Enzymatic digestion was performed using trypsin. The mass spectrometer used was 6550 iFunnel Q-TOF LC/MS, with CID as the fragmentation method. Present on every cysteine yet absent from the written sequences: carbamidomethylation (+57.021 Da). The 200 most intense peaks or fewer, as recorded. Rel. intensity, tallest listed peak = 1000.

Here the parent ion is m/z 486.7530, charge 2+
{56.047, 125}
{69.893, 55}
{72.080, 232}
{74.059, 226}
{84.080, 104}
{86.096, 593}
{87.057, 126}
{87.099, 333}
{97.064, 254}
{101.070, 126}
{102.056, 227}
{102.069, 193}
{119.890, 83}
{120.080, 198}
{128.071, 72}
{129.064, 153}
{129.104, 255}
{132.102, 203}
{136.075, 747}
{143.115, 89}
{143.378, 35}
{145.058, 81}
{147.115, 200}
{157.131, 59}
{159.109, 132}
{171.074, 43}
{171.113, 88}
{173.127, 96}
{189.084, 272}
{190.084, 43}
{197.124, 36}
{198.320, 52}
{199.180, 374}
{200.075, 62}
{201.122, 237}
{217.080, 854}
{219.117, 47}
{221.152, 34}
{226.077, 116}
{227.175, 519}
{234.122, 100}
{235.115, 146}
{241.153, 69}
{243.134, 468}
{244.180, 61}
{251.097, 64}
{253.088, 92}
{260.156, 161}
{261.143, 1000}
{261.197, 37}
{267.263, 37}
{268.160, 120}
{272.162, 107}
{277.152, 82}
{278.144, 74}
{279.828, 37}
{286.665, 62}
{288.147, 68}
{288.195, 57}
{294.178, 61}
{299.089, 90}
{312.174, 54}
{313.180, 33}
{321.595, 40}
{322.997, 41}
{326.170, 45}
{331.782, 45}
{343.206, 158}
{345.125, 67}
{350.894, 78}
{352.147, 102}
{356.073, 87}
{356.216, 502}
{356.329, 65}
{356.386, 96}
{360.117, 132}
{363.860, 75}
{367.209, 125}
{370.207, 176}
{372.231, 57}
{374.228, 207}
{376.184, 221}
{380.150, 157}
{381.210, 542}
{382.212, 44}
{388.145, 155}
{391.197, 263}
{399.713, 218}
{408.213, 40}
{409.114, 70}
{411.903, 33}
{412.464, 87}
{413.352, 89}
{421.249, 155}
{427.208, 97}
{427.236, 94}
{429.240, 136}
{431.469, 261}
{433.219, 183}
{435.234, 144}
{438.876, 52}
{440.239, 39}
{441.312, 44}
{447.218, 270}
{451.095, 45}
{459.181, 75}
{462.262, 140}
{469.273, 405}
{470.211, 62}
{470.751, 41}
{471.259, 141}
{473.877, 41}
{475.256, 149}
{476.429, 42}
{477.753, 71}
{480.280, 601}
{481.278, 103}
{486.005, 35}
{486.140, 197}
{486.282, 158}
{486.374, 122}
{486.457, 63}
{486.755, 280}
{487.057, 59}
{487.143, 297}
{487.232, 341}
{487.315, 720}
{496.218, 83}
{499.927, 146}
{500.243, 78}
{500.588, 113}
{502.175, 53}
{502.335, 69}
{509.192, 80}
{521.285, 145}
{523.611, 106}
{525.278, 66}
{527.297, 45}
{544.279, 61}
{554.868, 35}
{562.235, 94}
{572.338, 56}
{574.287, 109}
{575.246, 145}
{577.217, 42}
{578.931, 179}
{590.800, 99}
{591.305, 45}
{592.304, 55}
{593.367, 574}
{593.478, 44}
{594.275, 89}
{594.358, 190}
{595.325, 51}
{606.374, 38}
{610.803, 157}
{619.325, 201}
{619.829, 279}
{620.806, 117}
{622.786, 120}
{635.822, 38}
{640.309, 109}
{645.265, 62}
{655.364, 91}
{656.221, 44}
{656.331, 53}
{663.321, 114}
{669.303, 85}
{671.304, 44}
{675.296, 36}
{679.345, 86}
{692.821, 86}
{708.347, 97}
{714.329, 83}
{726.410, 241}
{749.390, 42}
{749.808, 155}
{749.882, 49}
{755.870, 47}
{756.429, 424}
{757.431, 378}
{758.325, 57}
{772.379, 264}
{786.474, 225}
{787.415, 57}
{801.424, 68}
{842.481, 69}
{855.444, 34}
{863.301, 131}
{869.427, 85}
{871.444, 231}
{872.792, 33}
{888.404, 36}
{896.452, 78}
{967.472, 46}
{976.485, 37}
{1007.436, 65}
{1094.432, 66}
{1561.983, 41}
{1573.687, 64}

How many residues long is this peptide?
8 residues.

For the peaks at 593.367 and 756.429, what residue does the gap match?
A difference of 163.062 is observed; it matches tyrosine (Y), residue mass 163.063.

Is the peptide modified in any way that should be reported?
Modifications to report: none.

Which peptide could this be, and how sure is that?
TDYLVSFK
Chance of being right: 99%

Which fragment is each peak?
147.115 y1 +K, 294.178 y2 +F, 381.210 y3 +S, 480.280 y4 +V, 593.367 y5 +L, 756.429 y6 +Y, 871.444 y7 +D, 217.080 b2 +TD, 380.150 b3 +Y, 592.304 b5 +LV, 129.104 y1-H2O, 277.152 y2-NH3, 462.262 y4-H2O, 370.207 y6-NH3++, 574.287 b5-H2O, 74.059 a1, 189.084 a2, 352.147 a3, 477.753 precursor-H2O++, 486.755 precursor++, 72.080 imm(V), 84.080 imm(K-NH3), 86.096 imm(L/I), 120.080 imm(F), 136.075 imm(Y), 382.212 y3 isotope, 757.431 y6 isotope

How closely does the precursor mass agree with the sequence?
m/z (calc) = 486.7555; error = -5.1 ppm.

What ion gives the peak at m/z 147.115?
m/z 147.115 = y1; the last residue (K), charge 1+.

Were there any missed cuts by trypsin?
None.